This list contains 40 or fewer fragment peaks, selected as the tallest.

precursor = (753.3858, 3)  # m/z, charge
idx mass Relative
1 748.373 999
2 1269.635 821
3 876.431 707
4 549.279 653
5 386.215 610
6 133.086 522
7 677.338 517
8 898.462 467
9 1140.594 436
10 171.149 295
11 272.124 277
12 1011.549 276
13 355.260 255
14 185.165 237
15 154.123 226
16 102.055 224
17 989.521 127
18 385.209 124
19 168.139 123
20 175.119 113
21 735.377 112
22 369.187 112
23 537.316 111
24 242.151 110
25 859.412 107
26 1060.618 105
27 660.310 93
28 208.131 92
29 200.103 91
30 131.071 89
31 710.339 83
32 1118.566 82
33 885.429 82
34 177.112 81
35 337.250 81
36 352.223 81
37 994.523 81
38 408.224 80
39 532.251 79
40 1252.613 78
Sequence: (+43.01)-DIILREDLEELQAQYPNR
Reliability: 85%
PTMs: carbamylation on the N-terminus
Intensity explained: 73%
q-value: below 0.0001
Protein: NADH-cytochrome b5 reductase 1 (Cyb5r1, Q9DB73)
Residues: 219-236
Organism: Mus musculus
Marked peaks: 102.055 immonium E; 175.119 y(1); 200.103 int(QA); 242.151 int(LQ); 272.124 b(2); 369.187 y(3)-NH3; 385.209 b(3); 386.215 y(3); 532.251 y(4)-NH3; 549.279 y(4); 660.310 y(5)-NH3; 677.338 y(5); 748.373 y(6); 859.412 y(7)-NH3; 876.431 y(7); 898.462 b(7); 989.521 y(8); 994.523 b(8)-NH3; 1011.549 b(8); 1118.566 y(9); 1140.594 b(9); 1252.613 b(10)-NH3; 1269.635 b(10)

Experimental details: Derived from Mus musculus. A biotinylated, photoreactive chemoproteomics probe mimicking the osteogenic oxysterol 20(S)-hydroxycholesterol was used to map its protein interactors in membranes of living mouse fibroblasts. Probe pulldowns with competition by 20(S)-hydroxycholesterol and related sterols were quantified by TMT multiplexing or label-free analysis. Recorded for this sample: strain: NIH3T3; material: cell lysate; extract: biotinylated 20(S)-hydroxycholesterol probe pulldown. The enzyme used for digestion was trypsin. Frag. method: HCD.